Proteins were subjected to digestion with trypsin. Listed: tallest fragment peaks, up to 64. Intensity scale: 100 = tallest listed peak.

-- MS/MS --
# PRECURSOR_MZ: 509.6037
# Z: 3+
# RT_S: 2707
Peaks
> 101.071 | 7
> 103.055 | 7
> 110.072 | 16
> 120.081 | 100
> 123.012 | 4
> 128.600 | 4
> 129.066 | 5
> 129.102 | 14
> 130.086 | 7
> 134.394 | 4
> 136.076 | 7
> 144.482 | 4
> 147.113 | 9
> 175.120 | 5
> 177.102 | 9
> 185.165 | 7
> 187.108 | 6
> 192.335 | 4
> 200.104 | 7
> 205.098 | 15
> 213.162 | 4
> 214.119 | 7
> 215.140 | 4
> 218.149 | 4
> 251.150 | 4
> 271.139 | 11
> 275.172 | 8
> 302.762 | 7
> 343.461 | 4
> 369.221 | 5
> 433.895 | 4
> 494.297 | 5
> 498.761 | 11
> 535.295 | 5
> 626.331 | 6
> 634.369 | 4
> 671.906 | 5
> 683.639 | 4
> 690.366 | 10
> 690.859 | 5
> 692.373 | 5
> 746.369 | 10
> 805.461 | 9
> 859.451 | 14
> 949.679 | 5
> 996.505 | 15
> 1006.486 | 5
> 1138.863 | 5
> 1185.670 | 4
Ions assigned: 147.113: y1+ +K, 218.149: y2+ +A, 275.172: y3+ +G, 746.369: y7+, 859.451: y8+ +I, 996.505: y9+ +H, 498.761: y9++, 626.331: y12++ +AAI, 690.366: y14++ +GA, 205.098: b2+ +FG, 690.859: b14++, 129.102: y1-H2O+, 130.086: y1-NH3+, 177.102: a2+, 129.066: int. GA, 200.104: int. GAA, 214.119: int. AAA, 251.150: int. IH, 271.139: int. GAAA, 101.071: imm. Q, 110.072: imm. H, 120.081: imm. F
Suggested sequence: FGAAAIHIEDQVGAK (0.99)
PTMs: none | Chemical formula: C68H107N19O21 | Calculated monoisotopic mass: 1525.7889 Da | Cleavages seen: 9 of 14 | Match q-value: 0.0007 | Observed mass: 1525.789 Da | Order taken from the database: A4-I6, E9-V12